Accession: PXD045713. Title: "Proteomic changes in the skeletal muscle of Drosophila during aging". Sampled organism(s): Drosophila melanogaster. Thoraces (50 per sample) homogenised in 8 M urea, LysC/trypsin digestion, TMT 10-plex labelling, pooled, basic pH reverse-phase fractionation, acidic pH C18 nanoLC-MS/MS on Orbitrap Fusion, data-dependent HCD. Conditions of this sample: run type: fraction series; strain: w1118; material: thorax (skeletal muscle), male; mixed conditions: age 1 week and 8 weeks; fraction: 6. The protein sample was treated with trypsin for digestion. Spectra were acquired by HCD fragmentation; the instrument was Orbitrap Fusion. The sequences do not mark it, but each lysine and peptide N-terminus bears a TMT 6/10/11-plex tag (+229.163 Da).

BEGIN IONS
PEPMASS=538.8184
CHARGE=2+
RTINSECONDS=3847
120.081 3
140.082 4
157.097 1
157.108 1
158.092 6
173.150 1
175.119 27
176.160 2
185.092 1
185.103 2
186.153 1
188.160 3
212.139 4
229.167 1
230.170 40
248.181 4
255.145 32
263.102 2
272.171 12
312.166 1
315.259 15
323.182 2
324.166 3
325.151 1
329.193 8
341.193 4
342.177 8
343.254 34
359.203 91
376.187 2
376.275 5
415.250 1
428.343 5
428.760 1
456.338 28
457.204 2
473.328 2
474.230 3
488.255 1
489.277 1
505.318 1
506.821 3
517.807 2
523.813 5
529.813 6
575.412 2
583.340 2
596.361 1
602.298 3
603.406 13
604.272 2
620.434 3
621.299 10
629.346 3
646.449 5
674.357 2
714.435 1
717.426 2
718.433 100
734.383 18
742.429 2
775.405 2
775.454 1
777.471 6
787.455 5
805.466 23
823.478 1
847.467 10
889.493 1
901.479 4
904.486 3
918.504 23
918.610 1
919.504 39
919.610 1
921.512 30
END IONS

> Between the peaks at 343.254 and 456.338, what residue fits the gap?
gap=113.084; residue=leucine or isoleucine (L/I); residue mass=113.084

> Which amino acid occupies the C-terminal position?
Arginine, i.e. R.

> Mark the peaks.
immonium F 120.081, int(SP-CO) 157.097, y1-H2O 157.108, y1-NH3 158.092, y1 175.119, int(SP) 185.092, intact tag 230.170, y2-NH3 255.145, int(FD) 263.102, y2 272.171, a1 315.259, y3-H2O 341.193, y3-NH3 342.177, b1 343.254, y3 359.203, int(IFD) 376.187, a2 428.343, b2 456.338, y4-NH3 457.204, y4 474.230, precursor-H2O 2+ 529.813, a3 575.412, b3 603.406, y5-NH3 604.272, y5 621.299, b4 718.433, y6 734.383, a5 777.471, b5-H2O 787.455, b5 805.466

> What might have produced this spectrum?
LIFDSPR
ID confidence: very high, 99%
Alternative assignments: -

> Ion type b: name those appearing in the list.
b1, b2, b3, b4 and b5.